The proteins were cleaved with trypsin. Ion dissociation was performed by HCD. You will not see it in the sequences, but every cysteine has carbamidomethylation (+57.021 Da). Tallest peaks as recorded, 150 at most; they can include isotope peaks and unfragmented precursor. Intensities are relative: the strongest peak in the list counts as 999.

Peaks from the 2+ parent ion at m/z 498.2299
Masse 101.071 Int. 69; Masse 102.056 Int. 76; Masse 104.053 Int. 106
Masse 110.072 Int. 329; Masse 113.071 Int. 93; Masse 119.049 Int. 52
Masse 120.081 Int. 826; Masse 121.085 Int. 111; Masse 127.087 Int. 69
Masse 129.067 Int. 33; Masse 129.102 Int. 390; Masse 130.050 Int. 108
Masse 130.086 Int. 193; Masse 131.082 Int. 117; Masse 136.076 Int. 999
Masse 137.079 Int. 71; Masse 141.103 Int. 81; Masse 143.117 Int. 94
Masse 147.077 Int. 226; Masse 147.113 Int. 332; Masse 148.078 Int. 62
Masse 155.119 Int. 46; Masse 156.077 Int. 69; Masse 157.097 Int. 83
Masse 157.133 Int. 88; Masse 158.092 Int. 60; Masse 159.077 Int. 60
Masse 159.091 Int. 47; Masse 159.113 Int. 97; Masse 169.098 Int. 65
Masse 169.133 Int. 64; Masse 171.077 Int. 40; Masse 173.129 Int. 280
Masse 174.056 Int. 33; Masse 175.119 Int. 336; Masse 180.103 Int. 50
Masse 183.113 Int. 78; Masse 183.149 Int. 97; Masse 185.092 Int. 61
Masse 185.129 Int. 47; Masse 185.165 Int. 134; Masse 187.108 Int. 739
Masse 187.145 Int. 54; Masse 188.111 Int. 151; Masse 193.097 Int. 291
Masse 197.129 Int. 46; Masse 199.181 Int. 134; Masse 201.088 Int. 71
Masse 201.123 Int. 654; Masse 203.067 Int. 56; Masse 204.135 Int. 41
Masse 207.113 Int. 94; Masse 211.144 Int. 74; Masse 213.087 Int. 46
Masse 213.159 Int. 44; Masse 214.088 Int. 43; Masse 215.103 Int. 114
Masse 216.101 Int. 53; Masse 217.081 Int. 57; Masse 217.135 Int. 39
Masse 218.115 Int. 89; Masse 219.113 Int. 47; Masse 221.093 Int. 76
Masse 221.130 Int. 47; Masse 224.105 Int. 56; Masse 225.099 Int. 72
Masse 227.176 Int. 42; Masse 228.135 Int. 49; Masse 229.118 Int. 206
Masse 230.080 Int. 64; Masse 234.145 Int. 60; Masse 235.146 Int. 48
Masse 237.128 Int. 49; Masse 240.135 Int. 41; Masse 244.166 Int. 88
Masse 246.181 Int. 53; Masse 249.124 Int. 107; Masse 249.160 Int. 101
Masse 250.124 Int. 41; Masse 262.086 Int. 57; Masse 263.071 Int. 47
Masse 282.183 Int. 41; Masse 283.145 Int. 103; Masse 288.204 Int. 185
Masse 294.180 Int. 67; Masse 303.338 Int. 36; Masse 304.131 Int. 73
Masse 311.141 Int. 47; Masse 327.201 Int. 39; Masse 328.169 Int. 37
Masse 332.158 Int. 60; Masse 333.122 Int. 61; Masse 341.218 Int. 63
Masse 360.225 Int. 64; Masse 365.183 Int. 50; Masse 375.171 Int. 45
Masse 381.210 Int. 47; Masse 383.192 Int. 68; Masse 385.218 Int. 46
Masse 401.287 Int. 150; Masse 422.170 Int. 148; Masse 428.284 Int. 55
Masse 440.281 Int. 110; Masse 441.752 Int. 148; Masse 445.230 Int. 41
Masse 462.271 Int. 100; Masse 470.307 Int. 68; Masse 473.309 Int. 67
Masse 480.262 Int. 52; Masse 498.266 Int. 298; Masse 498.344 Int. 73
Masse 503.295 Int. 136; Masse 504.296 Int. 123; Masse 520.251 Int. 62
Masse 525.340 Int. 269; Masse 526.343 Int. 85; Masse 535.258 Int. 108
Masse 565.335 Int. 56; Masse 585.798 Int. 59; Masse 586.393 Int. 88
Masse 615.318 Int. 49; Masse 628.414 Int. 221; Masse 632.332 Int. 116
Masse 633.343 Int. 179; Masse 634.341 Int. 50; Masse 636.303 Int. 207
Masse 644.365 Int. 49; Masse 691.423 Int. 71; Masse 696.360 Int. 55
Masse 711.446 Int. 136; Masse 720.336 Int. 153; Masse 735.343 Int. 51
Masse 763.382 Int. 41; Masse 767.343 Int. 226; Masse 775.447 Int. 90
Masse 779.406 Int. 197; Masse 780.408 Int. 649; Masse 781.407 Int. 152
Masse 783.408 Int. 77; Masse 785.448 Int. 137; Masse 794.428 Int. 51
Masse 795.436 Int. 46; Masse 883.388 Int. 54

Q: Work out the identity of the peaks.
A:
mz,ion
147.113,y1
422.170,y3
535.258,y4
636.303,y5
767.343,y6
229.118,b2
129.102,y1-H2O
130.086,y1-NH3
375.171,y6-H2O(2+)
201.123,a2
104.053,immonium M

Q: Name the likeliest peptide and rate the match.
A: DLMTLCDK
Estimated probability: 0.98

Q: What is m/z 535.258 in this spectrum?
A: The signal at m/z 535.258 is annotated y4: the last 4 residues (LCDK), charge 1+.

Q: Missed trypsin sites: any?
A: No missed sites.

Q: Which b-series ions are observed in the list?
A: b2.